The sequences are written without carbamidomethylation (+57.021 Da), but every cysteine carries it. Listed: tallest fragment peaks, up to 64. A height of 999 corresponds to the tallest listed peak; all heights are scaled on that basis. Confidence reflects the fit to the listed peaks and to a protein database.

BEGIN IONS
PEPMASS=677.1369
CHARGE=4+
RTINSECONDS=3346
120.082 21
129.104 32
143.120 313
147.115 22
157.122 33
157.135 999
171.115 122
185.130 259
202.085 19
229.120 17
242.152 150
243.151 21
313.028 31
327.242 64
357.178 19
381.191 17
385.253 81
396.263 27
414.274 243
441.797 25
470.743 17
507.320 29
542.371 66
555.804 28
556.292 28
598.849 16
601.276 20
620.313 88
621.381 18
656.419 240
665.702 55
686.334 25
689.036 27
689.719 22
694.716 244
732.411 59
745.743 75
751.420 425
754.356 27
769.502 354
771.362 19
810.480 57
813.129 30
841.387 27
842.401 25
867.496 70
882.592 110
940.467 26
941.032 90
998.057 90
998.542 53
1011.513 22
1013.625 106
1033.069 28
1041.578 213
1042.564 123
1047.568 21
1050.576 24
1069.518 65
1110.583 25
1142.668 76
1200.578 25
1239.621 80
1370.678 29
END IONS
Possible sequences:
  (+42.01)-VKAIGISNFNHLQVEMILNKPGLK (good, 90%)
Mods: acetylation on the N-terminus
Elemental formula: C123H205N33O33S
Share of listed intensity explained: 75%
From protein: Aldo-keto reductase family 1 member B1 (AKR1B1, P15121)
Measured neutral mass: 2704.518 Da
Residues the ladder does not order: V1-A3, H11-Q13, P21-L23
Identified fragments:
ion	m/z
y1	147.12
y4	414.27
y5	542.37
y6	656.42
y7	769.50
y7^2	385.25
y8	882.59
y8^2	441.80
y9	1013.63
y9^2	507.32
y10	1142.67
y11^2	621.38
y14^2	810.48
y15^2	867.50
y16^2	941.03
y17^2	998.06
y17^3	665.70
y18^2	1041.58
y18^3	694.72
y19^3	732.41
y20^3	751.42
b3^2	171.12
y1-H2O	129.10
y4-H2O	396.26
y18-NH3^2	1033.07
int. AI-CO	157.14
int. AI	185.13
int. SN	202.09
int. VE	229.12
int. LQ	242.15
int. QVE	357.18
imm(F)	120.08

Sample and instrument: Origin (species): Homo sapiens. Dissociation method: HCD.